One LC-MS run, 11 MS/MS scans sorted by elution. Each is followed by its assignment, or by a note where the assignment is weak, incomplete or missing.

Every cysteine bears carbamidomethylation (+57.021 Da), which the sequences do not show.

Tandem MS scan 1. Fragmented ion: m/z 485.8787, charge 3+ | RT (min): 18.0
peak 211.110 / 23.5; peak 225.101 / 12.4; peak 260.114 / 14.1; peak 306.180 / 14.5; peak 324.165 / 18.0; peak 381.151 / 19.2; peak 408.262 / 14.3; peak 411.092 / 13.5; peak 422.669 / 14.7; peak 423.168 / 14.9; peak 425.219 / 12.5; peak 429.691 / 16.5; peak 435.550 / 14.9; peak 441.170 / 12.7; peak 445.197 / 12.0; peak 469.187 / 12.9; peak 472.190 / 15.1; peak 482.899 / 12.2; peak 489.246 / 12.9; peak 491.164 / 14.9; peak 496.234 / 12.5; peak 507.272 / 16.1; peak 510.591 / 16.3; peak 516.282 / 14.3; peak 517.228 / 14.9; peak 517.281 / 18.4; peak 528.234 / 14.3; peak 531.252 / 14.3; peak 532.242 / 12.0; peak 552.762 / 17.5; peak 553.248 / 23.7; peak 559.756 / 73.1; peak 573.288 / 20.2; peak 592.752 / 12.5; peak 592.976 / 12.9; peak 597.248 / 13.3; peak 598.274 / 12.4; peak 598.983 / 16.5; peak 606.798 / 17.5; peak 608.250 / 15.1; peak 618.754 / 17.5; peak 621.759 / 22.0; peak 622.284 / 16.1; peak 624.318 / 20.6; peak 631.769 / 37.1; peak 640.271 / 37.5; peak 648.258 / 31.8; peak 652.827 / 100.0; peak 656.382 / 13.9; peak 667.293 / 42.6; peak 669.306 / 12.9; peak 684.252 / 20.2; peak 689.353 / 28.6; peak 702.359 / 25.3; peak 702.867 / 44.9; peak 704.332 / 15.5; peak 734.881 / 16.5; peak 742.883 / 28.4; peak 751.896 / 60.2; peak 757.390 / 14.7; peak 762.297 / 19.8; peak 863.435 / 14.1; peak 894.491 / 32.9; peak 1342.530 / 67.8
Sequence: ICGASHYNMQM[Oxidation]K
Reliability: 0.60
Other contenders: ICGASHYNM[Oxidation]QMK 0.25
Labelled peaks for the first candidate:
489.246,y4-CH4SO
553.248,y4
608.250,b6-H2O
667.293,y5
1342.530,y11

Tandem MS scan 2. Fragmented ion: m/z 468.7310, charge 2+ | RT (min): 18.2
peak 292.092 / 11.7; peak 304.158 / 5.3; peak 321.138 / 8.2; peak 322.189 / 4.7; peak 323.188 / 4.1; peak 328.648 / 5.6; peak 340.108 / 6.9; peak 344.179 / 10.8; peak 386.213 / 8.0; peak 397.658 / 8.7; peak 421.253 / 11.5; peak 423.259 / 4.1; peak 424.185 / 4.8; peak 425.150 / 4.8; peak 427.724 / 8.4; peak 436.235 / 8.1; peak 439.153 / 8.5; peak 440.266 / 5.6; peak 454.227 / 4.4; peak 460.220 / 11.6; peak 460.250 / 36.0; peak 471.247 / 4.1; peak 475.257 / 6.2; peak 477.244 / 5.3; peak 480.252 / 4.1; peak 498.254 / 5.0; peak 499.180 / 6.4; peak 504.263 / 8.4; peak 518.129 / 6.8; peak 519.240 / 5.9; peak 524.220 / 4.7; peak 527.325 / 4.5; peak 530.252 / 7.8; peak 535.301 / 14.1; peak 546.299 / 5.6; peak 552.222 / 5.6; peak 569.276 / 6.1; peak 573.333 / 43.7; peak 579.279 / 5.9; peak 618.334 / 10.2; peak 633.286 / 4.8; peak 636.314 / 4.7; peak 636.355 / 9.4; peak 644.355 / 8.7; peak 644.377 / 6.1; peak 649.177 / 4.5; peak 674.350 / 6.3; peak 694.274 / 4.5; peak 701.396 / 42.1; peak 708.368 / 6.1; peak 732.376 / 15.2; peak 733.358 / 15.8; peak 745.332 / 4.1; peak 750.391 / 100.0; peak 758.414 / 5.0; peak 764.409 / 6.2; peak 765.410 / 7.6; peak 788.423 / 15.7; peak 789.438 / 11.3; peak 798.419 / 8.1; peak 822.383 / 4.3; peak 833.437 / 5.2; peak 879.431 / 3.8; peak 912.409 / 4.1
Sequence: GENTNVFR
Reliability: 0.99
Other contenders: none in contention
Calculated mass: 935.4461 Da; Precursor error: +1.4 ppm
Labelled peaks:
322.189,y2
421.253,y3
460.220,prec-NH3^2+
499.180,b5-NH3
535.301,y4
618.334,y5-H2O
636.355,y5
732.376,y6-H2O
733.358,y6-NH3
750.391,y6
879.431,y7

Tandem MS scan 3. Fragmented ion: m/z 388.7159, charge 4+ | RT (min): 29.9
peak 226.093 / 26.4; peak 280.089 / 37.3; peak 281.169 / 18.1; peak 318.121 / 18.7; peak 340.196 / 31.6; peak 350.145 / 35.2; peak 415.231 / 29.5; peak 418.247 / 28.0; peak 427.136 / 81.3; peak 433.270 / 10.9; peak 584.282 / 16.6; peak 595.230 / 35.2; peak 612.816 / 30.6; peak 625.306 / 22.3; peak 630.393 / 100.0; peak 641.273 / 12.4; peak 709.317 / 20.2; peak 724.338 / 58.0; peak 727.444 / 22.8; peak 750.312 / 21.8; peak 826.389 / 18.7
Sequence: TIIHCEAPLVDKR
Reliability: 0.90
Other contenders: none in contention
Calculated mass: 1550.8239 Da; Precursor error: +6.8 ppm
Labelled peaks:
418.247,y3
427.136,int. HCE
612.816,y10^2+
625.306,b5
630.393,y5
727.444,y6

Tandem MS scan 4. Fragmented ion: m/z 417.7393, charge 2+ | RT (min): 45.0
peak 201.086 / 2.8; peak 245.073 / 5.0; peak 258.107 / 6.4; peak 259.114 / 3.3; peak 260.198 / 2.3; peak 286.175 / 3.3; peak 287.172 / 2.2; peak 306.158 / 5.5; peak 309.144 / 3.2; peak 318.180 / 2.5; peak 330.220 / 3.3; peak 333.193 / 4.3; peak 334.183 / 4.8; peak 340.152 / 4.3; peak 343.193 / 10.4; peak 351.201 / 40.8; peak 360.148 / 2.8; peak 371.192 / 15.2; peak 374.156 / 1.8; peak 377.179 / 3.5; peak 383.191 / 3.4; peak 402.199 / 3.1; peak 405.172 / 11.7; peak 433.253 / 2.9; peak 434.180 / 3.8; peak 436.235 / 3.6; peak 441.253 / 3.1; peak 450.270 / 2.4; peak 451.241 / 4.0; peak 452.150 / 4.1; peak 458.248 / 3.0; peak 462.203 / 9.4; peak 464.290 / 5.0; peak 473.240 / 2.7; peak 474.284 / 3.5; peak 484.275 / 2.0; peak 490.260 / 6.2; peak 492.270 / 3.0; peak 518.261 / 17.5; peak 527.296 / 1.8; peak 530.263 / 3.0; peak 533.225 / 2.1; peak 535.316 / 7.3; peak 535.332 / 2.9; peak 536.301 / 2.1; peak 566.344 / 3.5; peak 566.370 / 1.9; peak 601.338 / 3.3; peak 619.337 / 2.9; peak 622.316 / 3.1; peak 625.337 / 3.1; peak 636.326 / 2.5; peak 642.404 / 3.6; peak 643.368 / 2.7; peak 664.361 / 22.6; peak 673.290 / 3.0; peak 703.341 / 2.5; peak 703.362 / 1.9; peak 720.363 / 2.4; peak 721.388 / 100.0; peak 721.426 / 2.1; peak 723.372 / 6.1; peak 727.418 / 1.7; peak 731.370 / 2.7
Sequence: IGEAIFGK
Reliability: 0.99
Other contenders: none in contention
Calculated mass: 833.4647 Da; Precursor error: -0.8 ppm
Labelled peaks:
201.086,int. EA
258.107,int. GEA
318.180,int. IFG
333.193,y3-H2O
334.183,y3-NH3
351.201,y3
371.192,b4
464.290,y4
484.275,b5
535.332,y5
664.361,y6
721.388,y7

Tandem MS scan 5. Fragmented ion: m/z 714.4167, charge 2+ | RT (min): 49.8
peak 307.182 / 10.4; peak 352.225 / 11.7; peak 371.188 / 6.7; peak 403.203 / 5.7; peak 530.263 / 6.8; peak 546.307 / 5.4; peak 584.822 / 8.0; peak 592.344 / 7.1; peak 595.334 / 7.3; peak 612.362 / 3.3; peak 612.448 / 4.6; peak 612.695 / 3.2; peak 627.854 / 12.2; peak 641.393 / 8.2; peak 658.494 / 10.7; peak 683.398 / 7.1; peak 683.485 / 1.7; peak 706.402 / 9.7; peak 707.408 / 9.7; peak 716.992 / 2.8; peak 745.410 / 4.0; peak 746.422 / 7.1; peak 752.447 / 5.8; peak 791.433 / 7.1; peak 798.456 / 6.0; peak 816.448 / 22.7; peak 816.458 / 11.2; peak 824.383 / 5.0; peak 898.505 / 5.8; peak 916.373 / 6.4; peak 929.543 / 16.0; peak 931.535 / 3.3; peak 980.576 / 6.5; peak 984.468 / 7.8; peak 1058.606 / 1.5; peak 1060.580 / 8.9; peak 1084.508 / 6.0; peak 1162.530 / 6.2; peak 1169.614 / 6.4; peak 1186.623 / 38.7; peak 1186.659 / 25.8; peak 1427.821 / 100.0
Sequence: IKQEIASIIEQR
Reliability: 0.90
Other contenders: none in contention
Calculated mass: 1426.8144 Da; Precursor error: +3.1 ppm
Labelled peaks:
352.225,b3-H2O
371.188,int. QEI
584.822,y10-H2O^2+
595.334,b5-NH3
612.362,b5
683.398,b6
745.410,y6
798.456,y7-H2O
816.458,y7
929.543,y8
1169.614,y10-NH3
1186.659,y10
1427.821,prec

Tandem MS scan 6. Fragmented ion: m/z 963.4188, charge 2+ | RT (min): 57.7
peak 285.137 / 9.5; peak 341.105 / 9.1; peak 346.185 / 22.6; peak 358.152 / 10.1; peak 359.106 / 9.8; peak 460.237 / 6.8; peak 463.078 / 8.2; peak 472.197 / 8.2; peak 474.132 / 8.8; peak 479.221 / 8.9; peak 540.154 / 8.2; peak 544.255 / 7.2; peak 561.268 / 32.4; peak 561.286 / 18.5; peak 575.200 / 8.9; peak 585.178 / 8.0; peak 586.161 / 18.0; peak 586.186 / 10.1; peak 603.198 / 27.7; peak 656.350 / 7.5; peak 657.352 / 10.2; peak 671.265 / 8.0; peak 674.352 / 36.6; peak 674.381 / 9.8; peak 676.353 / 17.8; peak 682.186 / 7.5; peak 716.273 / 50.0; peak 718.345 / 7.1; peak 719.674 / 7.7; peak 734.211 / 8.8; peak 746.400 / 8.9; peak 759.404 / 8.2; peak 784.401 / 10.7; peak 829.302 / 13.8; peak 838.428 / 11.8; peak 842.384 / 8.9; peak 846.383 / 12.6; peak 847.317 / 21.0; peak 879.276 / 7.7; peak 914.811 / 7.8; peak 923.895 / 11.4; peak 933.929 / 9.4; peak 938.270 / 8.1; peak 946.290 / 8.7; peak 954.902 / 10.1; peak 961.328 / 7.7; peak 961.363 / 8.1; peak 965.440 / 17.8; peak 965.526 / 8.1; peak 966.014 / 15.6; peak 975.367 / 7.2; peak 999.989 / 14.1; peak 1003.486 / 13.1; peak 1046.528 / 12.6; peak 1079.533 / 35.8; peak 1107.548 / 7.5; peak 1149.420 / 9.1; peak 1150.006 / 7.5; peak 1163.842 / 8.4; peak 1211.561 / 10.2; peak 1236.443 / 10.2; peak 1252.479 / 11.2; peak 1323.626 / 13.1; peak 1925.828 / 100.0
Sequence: DENDELMNQYLTNNGR
Reliability: 0.90
Other contenders: none in contention
Calculated mass: 1924.8221 Da; Precursor error: +0.5 ppm
Labelled peaks:
341.105,b3-H2O
346.185,y3
544.255,y5-NH3
561.268,y5
585.178,b5-H2O
586.161,b5-NH3
603.198,b5
656.350,y6-H2O
674.352,y6
716.273,b6
718.345,y12-NH3^2+
829.302,b7-H2O
847.317,b7
954.902,prec-NH3^2+
961.363,b8
1079.533,y9
1252.479,b10
1323.626,y11
1925.828,prec

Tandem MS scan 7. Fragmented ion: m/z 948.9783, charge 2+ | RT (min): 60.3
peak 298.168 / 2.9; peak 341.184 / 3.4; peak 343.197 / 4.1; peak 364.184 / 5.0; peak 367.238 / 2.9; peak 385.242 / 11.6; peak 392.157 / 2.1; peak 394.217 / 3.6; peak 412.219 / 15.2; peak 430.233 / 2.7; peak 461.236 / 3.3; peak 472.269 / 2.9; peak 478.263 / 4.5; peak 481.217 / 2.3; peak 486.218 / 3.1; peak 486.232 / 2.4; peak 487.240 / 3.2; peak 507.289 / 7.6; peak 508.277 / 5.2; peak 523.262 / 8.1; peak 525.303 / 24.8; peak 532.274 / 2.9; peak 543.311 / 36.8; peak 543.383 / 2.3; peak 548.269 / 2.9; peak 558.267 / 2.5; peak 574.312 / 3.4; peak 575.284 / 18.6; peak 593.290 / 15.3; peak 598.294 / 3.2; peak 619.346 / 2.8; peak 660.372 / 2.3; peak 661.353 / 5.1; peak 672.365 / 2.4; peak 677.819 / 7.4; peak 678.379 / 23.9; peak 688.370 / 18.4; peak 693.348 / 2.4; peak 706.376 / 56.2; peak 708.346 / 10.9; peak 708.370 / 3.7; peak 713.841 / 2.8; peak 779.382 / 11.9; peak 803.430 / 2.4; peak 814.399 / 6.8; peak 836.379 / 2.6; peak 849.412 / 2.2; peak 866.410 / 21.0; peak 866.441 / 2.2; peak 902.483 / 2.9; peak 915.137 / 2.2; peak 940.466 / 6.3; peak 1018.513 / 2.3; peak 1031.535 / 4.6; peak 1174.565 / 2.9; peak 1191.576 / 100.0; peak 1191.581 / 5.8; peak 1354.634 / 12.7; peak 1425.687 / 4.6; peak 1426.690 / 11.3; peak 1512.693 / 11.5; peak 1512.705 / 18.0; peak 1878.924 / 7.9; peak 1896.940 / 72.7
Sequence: SLALSAYPVESAGQGAYGR
Reliability: 0.95
Other contenders: none in contention
Calculated mass: 1895.9377 Da; Precursor error: +2.3 ppm
Labelled peaks:
343.197,int. ALSA
367.238,b4-H2O
385.242,b4
472.269,b5
523.262,y5
525.303,b6-H2O
543.311,b6
677.819,y13^2+
678.379,a7
688.370,b7-H2O
706.376,b7
708.346,y7
779.382,y8
803.430,b8
866.410,y9
902.483,b9
940.466,prec-NH3^2+
1031.535,b10
1174.565,y12-NH3
1191.576,y12
1354.634,y13
1425.687,y14
1512.705,y15
1896.940,prec

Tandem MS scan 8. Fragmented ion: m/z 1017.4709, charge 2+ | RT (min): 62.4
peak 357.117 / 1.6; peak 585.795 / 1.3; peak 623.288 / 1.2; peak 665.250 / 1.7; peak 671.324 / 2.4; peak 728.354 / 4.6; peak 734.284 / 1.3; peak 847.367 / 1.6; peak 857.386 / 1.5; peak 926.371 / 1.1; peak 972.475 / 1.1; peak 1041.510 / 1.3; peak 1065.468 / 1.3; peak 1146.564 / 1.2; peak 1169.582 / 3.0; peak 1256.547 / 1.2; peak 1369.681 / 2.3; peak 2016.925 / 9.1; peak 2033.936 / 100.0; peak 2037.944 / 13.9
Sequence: NNYSADSIQALEGMEHVR
Reliability: 0.90
Other contenders: none in contention
Calculated mass: 2032.9273 Da; Precursor error: -0.0 ppm
Labelled peaks:
665.250,b6
671.324,y5
728.354,y6
734.284,b7-H2O
847.367,b8-H2O
857.386,y7
1041.510,y9
1169.582,y10
1369.681,y12
2033.936,prec

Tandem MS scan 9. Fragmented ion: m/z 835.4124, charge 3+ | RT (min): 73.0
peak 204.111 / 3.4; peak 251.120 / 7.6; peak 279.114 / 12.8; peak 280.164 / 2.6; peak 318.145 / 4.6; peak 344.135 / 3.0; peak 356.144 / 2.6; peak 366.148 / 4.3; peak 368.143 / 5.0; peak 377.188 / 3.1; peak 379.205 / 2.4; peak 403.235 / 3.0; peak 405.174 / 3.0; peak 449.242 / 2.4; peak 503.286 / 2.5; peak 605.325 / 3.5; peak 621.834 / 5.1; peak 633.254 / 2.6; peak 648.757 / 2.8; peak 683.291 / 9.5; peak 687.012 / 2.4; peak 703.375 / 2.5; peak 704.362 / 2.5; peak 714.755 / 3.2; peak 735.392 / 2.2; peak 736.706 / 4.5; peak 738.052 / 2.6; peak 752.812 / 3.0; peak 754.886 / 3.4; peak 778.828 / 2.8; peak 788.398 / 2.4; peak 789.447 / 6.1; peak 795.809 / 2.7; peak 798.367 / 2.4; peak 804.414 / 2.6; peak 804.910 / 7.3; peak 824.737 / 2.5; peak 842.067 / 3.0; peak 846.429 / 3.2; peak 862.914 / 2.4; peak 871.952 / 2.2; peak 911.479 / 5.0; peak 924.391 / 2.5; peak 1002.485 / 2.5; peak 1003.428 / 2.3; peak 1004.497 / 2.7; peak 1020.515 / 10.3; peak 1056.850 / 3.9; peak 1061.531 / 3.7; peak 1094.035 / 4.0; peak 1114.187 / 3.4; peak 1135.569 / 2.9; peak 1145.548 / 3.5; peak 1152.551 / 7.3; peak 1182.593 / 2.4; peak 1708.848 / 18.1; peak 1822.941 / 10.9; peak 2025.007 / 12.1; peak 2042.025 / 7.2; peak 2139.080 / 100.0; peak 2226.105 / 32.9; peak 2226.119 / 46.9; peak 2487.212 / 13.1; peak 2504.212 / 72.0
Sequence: FMSPGYLTTGPGIYWSKDENLK
Reliability: 0.90
Other contenders: none in contention
Calculated mass: 2503.2093 Da; Precursor error: +2.4 ppm
Labelled peaks:
251.120,a2
279.114,b2
318.145,int. PGY
366.148,b3
503.286,y4
683.291,b6
804.414,y14^2+
846.429,y15-NH3^2+
911.479,y16^2+
1002.485,y8-NH3
1061.531,y19-NH3^2+
1152.551,b11
1182.593,y9
1708.848,y15
2025.007,y18-NH3
2042.025,y18
2139.080,y19
2226.105,y20
2504.212,prec

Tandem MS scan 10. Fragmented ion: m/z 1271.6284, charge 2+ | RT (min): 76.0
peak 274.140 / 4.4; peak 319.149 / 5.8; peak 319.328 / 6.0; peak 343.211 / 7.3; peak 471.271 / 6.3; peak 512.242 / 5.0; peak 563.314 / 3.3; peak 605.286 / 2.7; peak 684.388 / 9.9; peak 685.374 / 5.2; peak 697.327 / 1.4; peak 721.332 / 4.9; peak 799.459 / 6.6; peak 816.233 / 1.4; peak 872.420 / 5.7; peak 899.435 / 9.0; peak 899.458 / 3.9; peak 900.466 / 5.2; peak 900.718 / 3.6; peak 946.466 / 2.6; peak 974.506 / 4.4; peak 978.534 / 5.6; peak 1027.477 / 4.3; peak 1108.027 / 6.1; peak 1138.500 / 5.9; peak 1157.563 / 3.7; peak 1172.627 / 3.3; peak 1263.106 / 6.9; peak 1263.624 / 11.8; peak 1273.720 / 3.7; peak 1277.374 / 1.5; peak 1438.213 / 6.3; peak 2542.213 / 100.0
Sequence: VNNLTDELYFNGYTTINVQAPR
Reliability: 0.60
Other contenders: none in contention
Labelled peaks:
343.211,y3
471.271,y4
684.388,y6
899.458,b8
1263.106,prec-NH3^2+

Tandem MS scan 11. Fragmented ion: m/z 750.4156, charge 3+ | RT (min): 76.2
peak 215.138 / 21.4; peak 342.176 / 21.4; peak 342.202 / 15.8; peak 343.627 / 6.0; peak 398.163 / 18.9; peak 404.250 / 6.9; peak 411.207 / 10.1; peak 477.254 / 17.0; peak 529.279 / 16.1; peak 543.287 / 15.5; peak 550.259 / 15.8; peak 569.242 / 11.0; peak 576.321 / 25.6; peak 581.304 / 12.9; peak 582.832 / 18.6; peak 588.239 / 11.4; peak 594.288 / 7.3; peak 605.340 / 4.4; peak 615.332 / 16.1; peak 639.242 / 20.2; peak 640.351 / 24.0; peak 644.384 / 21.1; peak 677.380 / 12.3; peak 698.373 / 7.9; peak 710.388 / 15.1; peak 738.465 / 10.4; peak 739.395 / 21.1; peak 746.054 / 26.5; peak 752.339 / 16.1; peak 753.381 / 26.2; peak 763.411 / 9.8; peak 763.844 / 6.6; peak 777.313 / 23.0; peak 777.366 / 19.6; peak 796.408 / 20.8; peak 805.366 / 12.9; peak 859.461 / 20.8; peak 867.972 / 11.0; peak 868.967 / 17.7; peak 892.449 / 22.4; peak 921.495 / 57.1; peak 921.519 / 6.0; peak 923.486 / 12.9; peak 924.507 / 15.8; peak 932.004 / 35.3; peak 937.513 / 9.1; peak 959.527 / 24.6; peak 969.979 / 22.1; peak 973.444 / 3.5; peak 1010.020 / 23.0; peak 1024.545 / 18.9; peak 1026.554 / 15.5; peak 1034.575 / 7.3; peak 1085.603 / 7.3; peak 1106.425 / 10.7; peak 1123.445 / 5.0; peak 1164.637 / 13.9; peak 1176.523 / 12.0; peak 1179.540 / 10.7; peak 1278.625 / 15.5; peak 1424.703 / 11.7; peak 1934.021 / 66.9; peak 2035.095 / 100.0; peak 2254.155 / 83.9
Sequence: TITAQNITEILNLDKGYVSR
Reliability: 0.90
Other contenders: none in contention
Calculated mass: 2248.2063 Da; Precursor error: +8.3 ppm
Labelled peaks:
215.138,b2
581.304,y5
582.832,y10^2+
859.461,y15-NH3^2+
867.972,y15^2+
923.486,y16-NH3^2+
932.004,y16^2+
937.513,y8
1085.603,b10
1164.637,y10
1934.021,y17
2035.095,y18

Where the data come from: The sample was taken from Flavobacterium johnsoniae. Outer membrane or OMV proteins digested by FASP with trypsin; nanoLC (C18 Aurora 25 cm, 60 min gradient) on timsTOF Pro with DDA-PASEF. Proteins were subjected to digestion with trypsin. Data acquired on timsTOF Pro.